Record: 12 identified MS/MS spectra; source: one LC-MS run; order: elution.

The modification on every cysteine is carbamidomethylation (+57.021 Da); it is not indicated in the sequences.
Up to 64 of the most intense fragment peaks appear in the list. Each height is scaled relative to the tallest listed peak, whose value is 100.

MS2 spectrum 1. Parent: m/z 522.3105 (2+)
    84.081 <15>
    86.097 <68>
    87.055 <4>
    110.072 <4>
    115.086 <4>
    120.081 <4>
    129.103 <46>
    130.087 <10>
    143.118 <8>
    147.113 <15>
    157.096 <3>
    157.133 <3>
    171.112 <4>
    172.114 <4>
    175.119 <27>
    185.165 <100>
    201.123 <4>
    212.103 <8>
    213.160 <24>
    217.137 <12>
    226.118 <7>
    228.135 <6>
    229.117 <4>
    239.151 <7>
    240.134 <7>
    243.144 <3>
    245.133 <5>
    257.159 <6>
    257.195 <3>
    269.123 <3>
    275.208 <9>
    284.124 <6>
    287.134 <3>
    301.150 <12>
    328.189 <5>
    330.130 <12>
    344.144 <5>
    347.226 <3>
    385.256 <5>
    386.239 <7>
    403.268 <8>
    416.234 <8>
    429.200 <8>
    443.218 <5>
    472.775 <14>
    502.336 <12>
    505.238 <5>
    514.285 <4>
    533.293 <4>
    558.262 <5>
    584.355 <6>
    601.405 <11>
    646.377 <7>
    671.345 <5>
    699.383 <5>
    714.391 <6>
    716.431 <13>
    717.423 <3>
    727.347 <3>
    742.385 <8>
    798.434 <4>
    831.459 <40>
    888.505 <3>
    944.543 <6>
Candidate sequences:
- VLDDVVQKK, secure, 99%
Labelled peaks: {"147.113": "y1", "275.208": "y2", "403.268": "y3", "502.336": "y4", "601.405": "y5", "716.431": "y6", "831.459": "y7", "416.234": "y7^2", "944.543": "y8", "472.775": "y8^2", "213.160": "b2", "328.189": "b3", "443.218": "b4", "129.103": "y1-H2O", "130.087": "y1-NH3", "385.256": "y3-H2O", "386.239": "y3-NH3", "185.165": "a2", "201.123": "internal LD-CO", "228.135": "internal VQ", "229.117": "internal LD", "257.159": "internal QK", "330.130": "internal DDV", "344.144": "internal LDD", "429.200": "internal DDVV", "84.081": "imm(K-NH3)", "86.097": "imm(L/I)"}

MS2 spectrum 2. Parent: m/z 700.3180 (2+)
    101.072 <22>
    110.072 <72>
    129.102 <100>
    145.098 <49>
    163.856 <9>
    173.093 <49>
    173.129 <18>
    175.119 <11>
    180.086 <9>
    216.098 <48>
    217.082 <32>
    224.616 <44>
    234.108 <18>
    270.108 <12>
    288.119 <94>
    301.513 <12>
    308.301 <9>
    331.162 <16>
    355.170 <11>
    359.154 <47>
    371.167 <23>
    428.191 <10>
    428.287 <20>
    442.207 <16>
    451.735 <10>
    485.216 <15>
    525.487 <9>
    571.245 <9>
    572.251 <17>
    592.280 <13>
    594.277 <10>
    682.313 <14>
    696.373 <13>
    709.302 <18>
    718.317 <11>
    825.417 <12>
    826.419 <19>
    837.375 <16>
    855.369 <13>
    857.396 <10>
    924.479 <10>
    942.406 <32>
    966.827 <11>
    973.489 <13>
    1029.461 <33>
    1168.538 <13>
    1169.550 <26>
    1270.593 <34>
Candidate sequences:
- TADAVSHFEAHQS, secure, 99%
Labelled peaks: {"234.108": "y2", "371.167": "y3", "442.207": "y4", "571.245": "y5", "718.317": "y6", "855.369": "y7", "428.191": "y7^2", "942.406": "y8", "173.093": "b2", "288.119": "b3", "359.154": "b4", "682.313": "b7", "1029.461": "b10", "216.098": "y2-H2O", "217.082": "y2-NH3", "837.375": "y7-H2O", "270.108": "b3-H2O", "145.098": "a2", "331.162": "a4", "485.216": "internal HFEA", "101.072": "imm(Q)", "110.072": "imm(H)"}

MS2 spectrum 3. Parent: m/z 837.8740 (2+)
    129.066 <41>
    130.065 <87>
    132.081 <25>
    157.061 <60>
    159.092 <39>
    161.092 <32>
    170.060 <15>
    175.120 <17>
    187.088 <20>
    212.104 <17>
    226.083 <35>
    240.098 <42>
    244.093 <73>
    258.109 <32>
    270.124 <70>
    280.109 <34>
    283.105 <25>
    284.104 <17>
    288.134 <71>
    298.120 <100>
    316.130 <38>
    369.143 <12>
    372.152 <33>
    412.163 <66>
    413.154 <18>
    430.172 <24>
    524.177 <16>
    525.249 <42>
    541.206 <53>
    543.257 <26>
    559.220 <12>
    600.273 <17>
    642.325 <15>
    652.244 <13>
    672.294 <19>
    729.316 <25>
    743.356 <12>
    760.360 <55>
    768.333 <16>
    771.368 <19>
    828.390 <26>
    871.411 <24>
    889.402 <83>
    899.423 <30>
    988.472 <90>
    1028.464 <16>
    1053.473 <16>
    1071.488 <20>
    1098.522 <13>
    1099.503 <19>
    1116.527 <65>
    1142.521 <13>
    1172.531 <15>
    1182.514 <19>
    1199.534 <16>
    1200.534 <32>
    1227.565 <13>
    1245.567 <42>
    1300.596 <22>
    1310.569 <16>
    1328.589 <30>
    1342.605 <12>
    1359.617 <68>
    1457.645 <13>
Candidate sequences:
- EWNEQVEREQEGAA, secure, 99%
Labelled peaks: {"161.092": "y2", "760.360": "y7", "889.402": "y8", "988.472": "y9", "1116.527": "y10", "1245.567": "y11", "1359.617": "y12", "316.130": "b2", "430.172": "b3", "559.220": "b4", "1071.488": "b8", "1200.534": "b9", "1328.589": "b10", "729.316": "b11^2", "1098.522": "y10-H2O", "1099.503": "y10-NH3", "1227.565": "y11-H2O", "298.120": "b2-H2O", "412.163": "b3-H2O", "541.206": "b4-H2O", "768.333": "b6-H2O", "1053.473": "b8-H2O", "1182.514": "b9-H2O", "1310.569": "b10-H2O", "288.134": "a2", "1172.531": "a9", "1300.596": "a10", "129.066": "internal GA", "226.083": "internal NE-H2O", "240.098": "internal EQ-H2O", "244.093": "internal NE", "258.109": "internal EQ", "372.152": "internal NEQ", "543.257": "internal EREQ", "159.092": "imm(W)"}

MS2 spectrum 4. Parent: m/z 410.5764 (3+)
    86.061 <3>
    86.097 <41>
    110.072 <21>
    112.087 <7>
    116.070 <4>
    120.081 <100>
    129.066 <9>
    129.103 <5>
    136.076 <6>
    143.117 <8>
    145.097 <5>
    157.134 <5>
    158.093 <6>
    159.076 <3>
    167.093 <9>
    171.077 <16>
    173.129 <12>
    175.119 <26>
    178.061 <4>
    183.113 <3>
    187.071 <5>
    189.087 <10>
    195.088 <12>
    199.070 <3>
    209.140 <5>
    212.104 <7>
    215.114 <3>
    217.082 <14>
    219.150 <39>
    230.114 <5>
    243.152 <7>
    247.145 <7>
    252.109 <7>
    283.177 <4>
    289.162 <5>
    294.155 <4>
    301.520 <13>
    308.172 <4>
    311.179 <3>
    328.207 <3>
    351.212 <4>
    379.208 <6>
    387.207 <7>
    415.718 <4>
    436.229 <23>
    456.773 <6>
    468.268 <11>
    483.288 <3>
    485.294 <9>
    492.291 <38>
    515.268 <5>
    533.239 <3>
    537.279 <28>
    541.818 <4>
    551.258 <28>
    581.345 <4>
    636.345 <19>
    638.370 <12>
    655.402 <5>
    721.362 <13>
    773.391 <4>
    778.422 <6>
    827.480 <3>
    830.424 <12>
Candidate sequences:
- FVAGTVGLPGRR, secure, 99%
Labelled peaks: {"175.119": "y1", "485.294": "y4", "243.152": "y4^2", "655.402": "y6", "328.207": "y6^2", "456.773": "y9^2", "492.291": "y10^2", "247.145": "b2", "158.093": "y1-NH3", "468.268": "y4-NH3", "638.370": "y6-NH3", "483.288": "y10-H2O^2", "219.150": "a2", "129.066": "internal AG", "159.076": "internal GT", "212.104": "internal AGT-H2O", "230.114": "internal AGT", "86.097": "imm(L/I)", "112.087": "imm(R-NH3)", "120.081": "imm(F)"}
Probably co-isolated: TDALGHVTFGGR (3+, m/z 410.88): b2 217.082, y3 289.162, y4 436.229, y5 537.279, y6 636.345, y8 830.424

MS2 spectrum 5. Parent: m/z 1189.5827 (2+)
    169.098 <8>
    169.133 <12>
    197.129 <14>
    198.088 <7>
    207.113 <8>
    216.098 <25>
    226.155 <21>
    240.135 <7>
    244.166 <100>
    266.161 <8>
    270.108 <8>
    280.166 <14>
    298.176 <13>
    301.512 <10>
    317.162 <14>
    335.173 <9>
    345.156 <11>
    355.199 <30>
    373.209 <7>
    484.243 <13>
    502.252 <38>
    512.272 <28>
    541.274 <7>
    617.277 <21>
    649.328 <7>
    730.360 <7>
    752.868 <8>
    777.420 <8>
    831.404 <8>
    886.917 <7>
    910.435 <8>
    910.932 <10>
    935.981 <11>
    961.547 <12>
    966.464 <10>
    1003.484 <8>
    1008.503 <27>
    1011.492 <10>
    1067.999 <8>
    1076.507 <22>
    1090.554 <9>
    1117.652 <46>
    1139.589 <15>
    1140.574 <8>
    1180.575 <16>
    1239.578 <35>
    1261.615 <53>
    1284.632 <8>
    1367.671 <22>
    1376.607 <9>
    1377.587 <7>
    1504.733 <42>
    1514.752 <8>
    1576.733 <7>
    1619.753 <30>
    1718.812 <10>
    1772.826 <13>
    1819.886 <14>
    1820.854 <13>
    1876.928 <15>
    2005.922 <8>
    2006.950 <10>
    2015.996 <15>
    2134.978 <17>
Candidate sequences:
- GASFPVTVDHKYGSTTIDEEPK, secure, 99%
Labelled peaks: {"244.166": "y2", "373.209": "y3", "502.252": "y4", "617.277": "y5", "730.360": "y6", "831.404": "y7", "1076.507": "y10", "1239.578": "y11", "1367.671": "y12", "1504.733": "y13", "752.868": "y13^2", "1619.753": "y14", "1718.812": "y15", "1819.886": "y16", "910.435": "y16^2", "2015.996": "y18", "1008.503": "y18^2", "216.098": "b3", "1011.492": "b10", "1139.589": "b11", "1876.928": "b18", "2005.922": "b19", "1003.484": "b19^2", "2134.978": "b20", "1067.999": "b20^2", "226.155": "y2-H2O", "355.199": "y3-H2O", "484.243": "y4-H2O", "198.088": "b3-H2O", "345.156": "b4-H2O", "541.274": "b6-H2O", "1284.632": "b12-H2O", "1180.575": "precursor-H2O^2", "169.133": "internal PV-CO", "197.129": "internal PV", "266.161": "internal HK", "280.166": "internal PVT-H2O", "298.176": "internal PVT", "512.272": "internal PVTVD", "649.328": "internal PVTVDH", "910.932": "y16^2+i"}

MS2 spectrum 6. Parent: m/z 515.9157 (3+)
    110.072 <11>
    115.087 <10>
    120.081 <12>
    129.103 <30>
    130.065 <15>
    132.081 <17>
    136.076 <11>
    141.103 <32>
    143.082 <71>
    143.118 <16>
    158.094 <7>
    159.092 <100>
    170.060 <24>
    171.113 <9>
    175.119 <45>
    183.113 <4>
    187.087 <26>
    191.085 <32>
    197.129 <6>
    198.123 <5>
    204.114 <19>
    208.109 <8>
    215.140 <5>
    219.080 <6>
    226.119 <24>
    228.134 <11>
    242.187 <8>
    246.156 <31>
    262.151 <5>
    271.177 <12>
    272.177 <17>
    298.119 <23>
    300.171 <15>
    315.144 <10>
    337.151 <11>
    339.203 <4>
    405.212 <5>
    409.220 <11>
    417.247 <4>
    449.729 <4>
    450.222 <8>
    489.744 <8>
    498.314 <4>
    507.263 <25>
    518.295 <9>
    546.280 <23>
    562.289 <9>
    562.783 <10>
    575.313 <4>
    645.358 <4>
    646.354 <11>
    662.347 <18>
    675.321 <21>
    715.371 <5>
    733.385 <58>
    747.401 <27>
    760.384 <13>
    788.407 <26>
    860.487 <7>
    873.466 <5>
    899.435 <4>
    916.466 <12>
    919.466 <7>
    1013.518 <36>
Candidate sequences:
- SMWQPQIEHFSR, secure, 99%
Labelled peaks: {"175.119": "y1", "262.151": "y2", "409.220": "y3", "546.280": "y4", "675.321": "y5", "788.407": "y6", "916.466": "y7", "1013.518": "y8", "507.263": "y8^2", "219.080": "b2", "158.094": "y1-NH3", "899.435": "y7-NH3", "449.729": "y7-H2O^2", "450.222": "y7-NH3^2", "562.289": "y9-H2O^2", "562.783": "y9-NH3^2", "191.085": "a2", "339.203": "internal PQI", "110.072": "imm(H)", "120.081": "imm(F)", "159.092": "imm(W)"}
Probably co-isolated: GLITQLTER (2+, m/z 515.80): b2 171.113, y3 405.212, y4 518.295, y5 646.354, y6 747.401, y7 860.487

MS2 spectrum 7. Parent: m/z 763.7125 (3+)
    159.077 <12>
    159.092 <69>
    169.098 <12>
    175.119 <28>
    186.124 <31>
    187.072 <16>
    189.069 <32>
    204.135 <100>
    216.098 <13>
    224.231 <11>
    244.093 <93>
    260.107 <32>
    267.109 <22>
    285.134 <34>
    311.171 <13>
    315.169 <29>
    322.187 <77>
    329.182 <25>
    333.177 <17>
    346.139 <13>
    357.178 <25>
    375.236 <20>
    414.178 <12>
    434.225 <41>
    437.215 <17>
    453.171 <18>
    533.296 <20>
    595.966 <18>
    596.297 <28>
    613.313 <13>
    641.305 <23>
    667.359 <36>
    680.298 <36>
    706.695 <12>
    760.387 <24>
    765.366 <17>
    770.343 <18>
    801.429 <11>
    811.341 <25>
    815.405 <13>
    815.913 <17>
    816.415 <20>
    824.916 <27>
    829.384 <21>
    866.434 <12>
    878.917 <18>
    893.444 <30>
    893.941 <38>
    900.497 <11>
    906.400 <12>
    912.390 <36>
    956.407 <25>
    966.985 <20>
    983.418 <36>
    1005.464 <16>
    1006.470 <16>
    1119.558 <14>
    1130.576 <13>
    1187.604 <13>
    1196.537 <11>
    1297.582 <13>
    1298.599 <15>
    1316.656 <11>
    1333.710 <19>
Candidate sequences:
- GDALFHEGEPGDRLYVVTEGK, secure, 99%
Labelled peaks: {"204.135": "y2", "333.177": "y3", "434.225": "y4", "533.296": "y5", "1333.710": "y12", "667.359": "y12^2", "760.387": "y14^2", "824.916": "y15^2", "893.444": "y16^2", "966.985": "y17^2", "244.093": "b3", "357.178": "b4", "641.305": "b6", "770.343": "b7", "956.407": "b9", "829.384": "b15^2", "878.917": "b16^2", "186.124": "y2-H2O", "315.169": "y3-H2O", "815.913": "y15-H2O^2", "216.098": "a3", "329.182": "a4", "613.313": "a6", "159.077": "internal DA-CO", "187.072": "internal DA", "267.109": "internal HE", "285.134": "internal FH", "414.178": "internal FHE", "453.171": "internal HEGE", "816.415": "y15-H2O^2+i", "893.941": "y16^2+i"}

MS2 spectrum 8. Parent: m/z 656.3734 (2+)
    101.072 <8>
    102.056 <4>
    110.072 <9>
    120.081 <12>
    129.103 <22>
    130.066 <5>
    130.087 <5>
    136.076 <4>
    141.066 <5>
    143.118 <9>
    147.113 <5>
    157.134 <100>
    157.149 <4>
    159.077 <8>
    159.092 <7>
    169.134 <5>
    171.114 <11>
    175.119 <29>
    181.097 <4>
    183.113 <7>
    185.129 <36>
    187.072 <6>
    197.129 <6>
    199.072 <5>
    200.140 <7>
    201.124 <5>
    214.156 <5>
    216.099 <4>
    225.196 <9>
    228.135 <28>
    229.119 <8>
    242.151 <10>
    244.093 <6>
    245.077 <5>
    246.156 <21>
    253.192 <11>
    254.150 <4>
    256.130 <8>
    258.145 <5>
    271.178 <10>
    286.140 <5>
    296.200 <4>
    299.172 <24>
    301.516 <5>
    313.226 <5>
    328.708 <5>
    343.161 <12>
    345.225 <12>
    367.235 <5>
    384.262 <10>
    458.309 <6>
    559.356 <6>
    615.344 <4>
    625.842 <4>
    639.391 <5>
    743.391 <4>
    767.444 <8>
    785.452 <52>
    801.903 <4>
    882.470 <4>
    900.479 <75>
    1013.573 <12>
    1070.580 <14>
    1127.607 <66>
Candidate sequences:
- ALGGLDEPTLVAR, probable, 90%
Labelled peaks: {"175.119": "y1", "246.156": "y2", "345.225": "y3", "458.309": "y4", "559.356": "y5", "328.708": "y6^2", "785.452": "y7", "900.479": "y8", "1013.573": "y9", "1070.580": "y10", "1127.607": "y11", "185.129": "b2", "242.151": "b3", "299.172": "b4", "767.444": "y7-H2O", "882.470": "y8-H2O", "157.134": "a2", "214.156": "a3", "271.178": "a4", "143.118": "internal LG-CO", "171.114": "internal LG", "201.124": "internal LD-CO", "228.135": "internal LGG", "229.119": "internal LD", "245.077": "internal DE", "286.140": "internal GLD", "343.161": "internal GGLD", "102.056": "imm(E)"}

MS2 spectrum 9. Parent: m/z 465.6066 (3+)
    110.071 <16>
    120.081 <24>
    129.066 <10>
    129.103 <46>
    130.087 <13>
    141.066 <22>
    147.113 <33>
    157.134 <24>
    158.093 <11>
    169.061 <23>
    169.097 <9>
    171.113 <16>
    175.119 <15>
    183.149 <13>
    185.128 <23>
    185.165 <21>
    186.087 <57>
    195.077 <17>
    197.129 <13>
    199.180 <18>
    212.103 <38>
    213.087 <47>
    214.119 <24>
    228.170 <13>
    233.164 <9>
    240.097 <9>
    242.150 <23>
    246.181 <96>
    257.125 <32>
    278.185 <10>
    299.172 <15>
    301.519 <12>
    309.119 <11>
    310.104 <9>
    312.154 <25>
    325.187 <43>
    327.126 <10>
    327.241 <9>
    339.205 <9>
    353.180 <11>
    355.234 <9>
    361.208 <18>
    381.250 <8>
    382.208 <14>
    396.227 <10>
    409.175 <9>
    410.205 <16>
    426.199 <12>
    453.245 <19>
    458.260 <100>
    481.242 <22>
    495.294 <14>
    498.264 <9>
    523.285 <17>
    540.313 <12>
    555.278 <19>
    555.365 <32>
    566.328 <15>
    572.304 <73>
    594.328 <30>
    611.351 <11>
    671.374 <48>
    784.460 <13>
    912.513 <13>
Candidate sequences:
- ANALLGALVNPDVK, secure, 99%
Labelled peaks: {"147.113": "y1", "246.181": "y2", "361.208": "y3", "458.260": "y4", "572.304": "y5", "671.374": "y6", "784.460": "y7", "912.513": "y9", "186.087": "b2", "257.125": "b3", "540.313": "b6", "611.351": "b7", "129.103": "y1-H2O", "130.087": "y1-NH3", "228.170": "y2-H2O", "555.278": "y5-NH3", "169.061": "b2-NH3", "240.097": "b3-NH3", "353.180": "b4-NH3", "523.285": "b6-NH3", "594.328": "b7-NH3", "158.093": "a2", "129.066": "internal GA", "157.134": "internal AL-CO", "171.113": "internal LG", "185.128": "internal AL", "212.103": "internal NP", "213.087": "internal PD", "214.119": "internal VN", "242.150": "internal LGA", "299.172": "internal NAL", "312.154": "internal PDV", "355.234": "internal ALLG", "426.199": "internal VNPD"}

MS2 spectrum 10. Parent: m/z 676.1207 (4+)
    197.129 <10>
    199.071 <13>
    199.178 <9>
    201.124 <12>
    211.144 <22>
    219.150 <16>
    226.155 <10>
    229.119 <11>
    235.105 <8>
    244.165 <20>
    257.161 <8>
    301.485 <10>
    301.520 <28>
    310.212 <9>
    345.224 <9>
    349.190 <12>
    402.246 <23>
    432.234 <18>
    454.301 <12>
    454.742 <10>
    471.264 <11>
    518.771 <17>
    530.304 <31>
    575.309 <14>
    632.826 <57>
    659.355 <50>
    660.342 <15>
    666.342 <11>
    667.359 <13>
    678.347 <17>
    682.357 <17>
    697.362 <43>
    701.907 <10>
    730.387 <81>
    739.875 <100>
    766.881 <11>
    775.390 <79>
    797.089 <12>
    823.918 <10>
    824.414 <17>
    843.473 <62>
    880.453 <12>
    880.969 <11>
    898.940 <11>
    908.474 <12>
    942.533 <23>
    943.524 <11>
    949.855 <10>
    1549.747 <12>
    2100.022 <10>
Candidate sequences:
- RAGFPHLEQLDVDAPLVLAEQGAVR, secure, 99%
Labelled peaks: {"345.224": "y3", "402.246": "y4", "530.304": "y5", "659.355": "y6", "730.387": "y7", "843.473": "y8", "942.533": "y9", "432.234": "b4", "666.342": "b6", "908.474": "b8", "454.742": "b8^2", "518.771": "b9^2", "575.309": "b10^2", "632.826": "b11^2", "682.357": "b12^2", "739.875": "b13^2", "1549.747": "b14", "775.390": "b14^2", "823.918": "b15^2", "880.453": "b16^2", "257.161": "y2-NH3", "766.881": "b14-NH3^2", "201.124": "internal LD-CO", "211.144": "internal PL", "229.119": "internal LD", "310.212": "internal PLV", "824.414": "b15^2+i"}

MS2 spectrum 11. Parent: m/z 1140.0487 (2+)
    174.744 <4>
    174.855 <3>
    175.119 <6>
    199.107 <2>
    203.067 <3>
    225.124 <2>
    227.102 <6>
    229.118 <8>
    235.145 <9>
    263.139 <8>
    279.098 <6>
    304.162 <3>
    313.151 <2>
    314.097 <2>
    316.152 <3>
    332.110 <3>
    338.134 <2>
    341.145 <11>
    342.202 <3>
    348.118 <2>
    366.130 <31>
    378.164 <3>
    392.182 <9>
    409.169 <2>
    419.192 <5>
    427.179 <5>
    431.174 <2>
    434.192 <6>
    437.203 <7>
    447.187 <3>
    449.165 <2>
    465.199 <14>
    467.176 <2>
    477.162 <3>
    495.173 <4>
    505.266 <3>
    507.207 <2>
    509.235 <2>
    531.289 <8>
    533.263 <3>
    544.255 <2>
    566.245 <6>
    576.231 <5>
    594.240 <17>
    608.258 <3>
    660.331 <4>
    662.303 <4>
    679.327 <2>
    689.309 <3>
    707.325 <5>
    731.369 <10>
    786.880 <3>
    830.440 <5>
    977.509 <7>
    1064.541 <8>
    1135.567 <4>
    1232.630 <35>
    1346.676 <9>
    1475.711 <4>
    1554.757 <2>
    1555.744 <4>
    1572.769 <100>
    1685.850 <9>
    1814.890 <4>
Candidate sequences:
- SDYVELPENPASFVAEQVER, secure, 99%
Labelled peaks: {"175.119": "y1", "304.162": "y2", "531.289": "y4", "660.331": "y5", "731.369": "y6", "830.440": "y7", "977.509": "y8", "1064.541": "y9", "1135.567": "y10", "1232.630": "y11", "1346.676": "y12", "1475.711": "y13", "1572.769": "y14", "786.880": "y14^2", "1685.850": "y15", "1814.890": "y16", "203.067": "b2", "366.130": "b3", "465.199": "b4", "594.240": "b5", "707.325": "b6", "1554.757": "y14-H2O", "1555.744": "y14-NH3", "348.118": "b3-H2O", "447.187": "b4-H2O", "576.231": "b5-H2O", "689.309": "b6-H2O", "338.134": "a3", "437.203": "a4", "566.245": "a5", "679.327": "a6", "199.107": "internal PE-CO", "227.102": "internal PE", "229.118": "internal VE", "235.145": "internal YV-CO", "263.139": "internal YV", "279.098": "internal DY", "341.145": "internal PEN", "342.202": "internal VEL", "378.164": "internal DYV", "392.182": "internal YVE", "505.266": "internal YVEL", "507.207": "internal DYVE", "509.235": "internal PENPA"}

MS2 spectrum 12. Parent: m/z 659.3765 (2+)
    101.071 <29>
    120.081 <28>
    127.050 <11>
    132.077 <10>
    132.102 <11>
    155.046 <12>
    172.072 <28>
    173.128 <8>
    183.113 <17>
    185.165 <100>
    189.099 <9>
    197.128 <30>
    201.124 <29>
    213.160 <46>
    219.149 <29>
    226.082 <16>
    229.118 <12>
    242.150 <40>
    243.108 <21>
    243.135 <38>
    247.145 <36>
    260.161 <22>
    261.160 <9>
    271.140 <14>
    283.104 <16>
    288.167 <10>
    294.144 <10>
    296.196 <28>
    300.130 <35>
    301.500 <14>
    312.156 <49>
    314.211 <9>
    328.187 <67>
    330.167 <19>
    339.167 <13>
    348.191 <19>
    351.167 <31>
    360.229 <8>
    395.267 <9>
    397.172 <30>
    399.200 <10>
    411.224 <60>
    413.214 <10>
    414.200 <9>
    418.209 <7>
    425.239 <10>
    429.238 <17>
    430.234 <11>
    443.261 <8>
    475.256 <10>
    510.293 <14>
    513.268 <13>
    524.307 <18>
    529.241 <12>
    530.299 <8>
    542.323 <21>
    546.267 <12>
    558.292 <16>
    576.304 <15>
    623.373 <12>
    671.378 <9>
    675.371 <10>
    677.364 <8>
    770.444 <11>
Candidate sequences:
- LVDLTVFVGNQL, secure, 98%
Labelled peaks: {"132.102": "y1", "260.161": "y2", "530.299": "y5", "677.364": "y6", "213.160": "b2", "328.187": "b3", "542.323": "b5", "242.150": "y2-H2O", "243.135": "y2-NH3", "413.214": "y4-H2O", "414.200": "y4-NH3", "513.268": "y5-NH3", "524.307": "b5-H2O", "623.373": "b6-H2O", "770.444": "b7-H2O", "185.165": "a2", "271.140": "internal VGN", "300.130": "internal GNQ", "312.156": "internal DLT-H2O", "330.167": "internal DLT", "348.191": "internal TVF", "399.200": "internal VGNQ", "418.209": "internal FVGN", "429.238": "internal VDLT", "101.071": "imm(Q)", "120.081": "imm(F)"}

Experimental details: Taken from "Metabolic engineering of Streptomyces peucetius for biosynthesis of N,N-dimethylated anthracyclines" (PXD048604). The sample originates from Streptomyces peucetius subsp. caesius. The proteins underwent trypsin digestion. Run on Q Exactive HF, fragmented with HCD.